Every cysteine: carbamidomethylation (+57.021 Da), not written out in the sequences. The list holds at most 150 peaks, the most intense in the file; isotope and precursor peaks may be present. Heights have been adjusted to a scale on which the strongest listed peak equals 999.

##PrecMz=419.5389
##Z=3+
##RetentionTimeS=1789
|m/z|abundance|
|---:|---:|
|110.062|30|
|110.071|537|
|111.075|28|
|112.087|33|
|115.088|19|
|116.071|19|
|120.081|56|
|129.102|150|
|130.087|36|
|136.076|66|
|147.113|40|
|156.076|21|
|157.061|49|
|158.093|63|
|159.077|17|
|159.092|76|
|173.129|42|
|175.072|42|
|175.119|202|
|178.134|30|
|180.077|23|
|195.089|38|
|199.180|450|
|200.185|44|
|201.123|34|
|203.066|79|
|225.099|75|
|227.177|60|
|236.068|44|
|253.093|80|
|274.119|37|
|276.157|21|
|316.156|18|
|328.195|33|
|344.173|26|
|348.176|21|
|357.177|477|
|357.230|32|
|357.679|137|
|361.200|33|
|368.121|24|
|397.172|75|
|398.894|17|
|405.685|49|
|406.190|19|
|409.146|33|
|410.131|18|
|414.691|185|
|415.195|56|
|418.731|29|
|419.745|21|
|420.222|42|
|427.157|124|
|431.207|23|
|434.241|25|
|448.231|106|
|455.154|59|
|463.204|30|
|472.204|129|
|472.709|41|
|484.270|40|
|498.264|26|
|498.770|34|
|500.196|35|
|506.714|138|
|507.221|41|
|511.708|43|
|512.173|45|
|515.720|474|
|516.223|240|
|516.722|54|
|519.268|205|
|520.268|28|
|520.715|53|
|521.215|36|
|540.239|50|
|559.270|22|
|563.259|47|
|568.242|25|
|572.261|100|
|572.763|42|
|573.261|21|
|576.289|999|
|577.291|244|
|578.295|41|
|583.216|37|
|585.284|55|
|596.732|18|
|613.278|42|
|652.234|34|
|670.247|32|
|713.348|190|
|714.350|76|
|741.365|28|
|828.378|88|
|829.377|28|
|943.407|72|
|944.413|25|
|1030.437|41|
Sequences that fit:
* LLSDDHGASWR, 99%
Mods: none | Precursor error: +0.3 ppm | Matched intensity: 79% | Cleavages seen: 10 of 10 | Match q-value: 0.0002 | Protein match: Sialidase-1 (NEU1, Q99519) | Species: Homo sapiens | Observed mass: 1255.595 Da | Specificity: one end was not made by the enzyme | Residues whose order the peaks leave open: none
What each peak is: immonium H 110.071, immonium H isotope 111.075, immonium R-NH3 112.087, y1-NH3 158.093, int. AS 159.077, immonium W 159.092, int. LS-CO 173.129, int. SD-CO 175.072, y1 175.119, int. HG 195.089, a2 199.180, a2 isotope 200.185, int. LS 201.123, int. SD 203.066, int. DH-CO 225.099, b2 227.177, int. DH 253.093, int. SW 274.119, y2-NH3 344.173, y6-H2O++ 348.176, y6++ 357.177, y6++ isotope 357.679, y2 361.200, int. DDH 368.121, y7-H2O++ 405.685, y7-H2O++ isotope 406.190, y7++ 414.691, y7++ isotope 415.195, y3-NH3 431.207, y3 448.231, int. SDDH 455.154, y8-H2O++ 463.204, y8++ 472.204, y8++ isotope 472.709, y9-H2O++ 506.714, y9++ 515.720, y9++ isotope 516.223, y9++ 2nd isotope 516.722, y4 519.268, y4 isotope 520.268, y10-H2O++ 563.259, y10++ 572.261, y10++ isotope 572.763, y10++ 2nd isotope 573.261, y5 576.289, y5 isotope 577.291, y5 2nd isotope 578.295, y6 713.348, y6 isotope 714.350, y7 828.378, y7 isotope 829.377, y8 943.407, y8 isotope 944.413, y9 1030.437

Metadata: Species of origin: Homo sapiens. Sample details: material: urine; method: Orbitrap Exploris 480, FAIMS 3 compensation voltages, 180 min gradient. Digestion: trypsin. Fragmentation type: HCD.